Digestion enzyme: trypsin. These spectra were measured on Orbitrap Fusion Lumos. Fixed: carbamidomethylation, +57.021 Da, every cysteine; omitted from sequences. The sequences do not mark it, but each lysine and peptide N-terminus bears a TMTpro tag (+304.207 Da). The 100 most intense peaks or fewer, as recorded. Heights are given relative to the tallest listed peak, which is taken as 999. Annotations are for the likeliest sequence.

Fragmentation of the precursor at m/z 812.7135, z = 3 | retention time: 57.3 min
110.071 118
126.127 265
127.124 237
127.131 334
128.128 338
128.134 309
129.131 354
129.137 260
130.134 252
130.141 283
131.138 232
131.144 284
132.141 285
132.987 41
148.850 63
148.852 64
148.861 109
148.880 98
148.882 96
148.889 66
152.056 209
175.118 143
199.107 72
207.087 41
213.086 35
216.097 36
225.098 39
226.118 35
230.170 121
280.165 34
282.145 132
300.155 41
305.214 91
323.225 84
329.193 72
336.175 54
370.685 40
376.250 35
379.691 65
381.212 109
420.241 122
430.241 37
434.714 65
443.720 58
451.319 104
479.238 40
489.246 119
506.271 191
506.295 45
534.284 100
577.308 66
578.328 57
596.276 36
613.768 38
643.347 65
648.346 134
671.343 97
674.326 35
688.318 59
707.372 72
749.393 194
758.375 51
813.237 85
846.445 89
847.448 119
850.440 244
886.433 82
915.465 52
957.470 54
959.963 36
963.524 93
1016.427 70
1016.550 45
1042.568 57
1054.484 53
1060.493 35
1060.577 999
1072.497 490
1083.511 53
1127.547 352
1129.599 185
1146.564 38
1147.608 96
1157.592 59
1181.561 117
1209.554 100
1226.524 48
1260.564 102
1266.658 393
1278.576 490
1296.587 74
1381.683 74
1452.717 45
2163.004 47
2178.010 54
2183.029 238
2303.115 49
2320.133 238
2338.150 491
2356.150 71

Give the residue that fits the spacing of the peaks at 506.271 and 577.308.
The step is 71.037; alanine (A) has residue mass 71.037 and matches it.

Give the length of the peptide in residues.
Its length is 19 residues.

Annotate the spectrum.
y1 (175.12), y4 (506.27), y5 (577.31), y6 (648.35), y7 (749.39), y8 (850.44), y9 (963.52), y10 (1060.58), b1 (420.24), b2 (534.28), b3 (671.34), b3++ (336.18), b4 (758.38), b4++ (379.69), b5 (886.43), b5++ (443.72), b6 (957.47), b6++ (479.24), b7 (1072.50), b8 (1209.55), y4-NH3 (489.25), y10-H2O (1042.57), y11-H3PO4 (1129.60), y12-H3PO4 (1266.66), y13-H3PO4 (1381.68), y14-H3PO4 (1452.72), y18-H3PO4++ (959.96), b4-H2O++ (370.69), b5-H2O++ (434.71), b7-H2O (1054.48), b8-H2O++ (596.28), b9-H3PO4 (1278.58), b10-H3PO4++ (688.32), a3 (643.35), a8 (1181.56), int. HS-H2O (207.09), int. SQ (216.10), int. HS (225.10), imm. H (110.07), intact tag (305.21), reporter (126.13), reporter (127.12), reporter (127.13), reporter (128.13), reporter (128.13), reporter (129.13), reporter (129.14), reporter (130.13), reporter (130.14), reporter (131.14), reporter (131.14), reporter (132.14)

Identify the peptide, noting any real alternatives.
{"DNHSQADHS(+79.97)PLTTAAPFSR": "99%"}

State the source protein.
SH3 domain-binding protein 1 (Sh3bp1, P55194), residues 254 to 272 (shared; other genes: 1).

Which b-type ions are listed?
b1, b2, b3, b4, b5, b6, b7 and b8.

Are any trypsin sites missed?
It has none.

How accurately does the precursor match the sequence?
The error is -0.2 ppm relative to the theoretical m/z of 812.7137.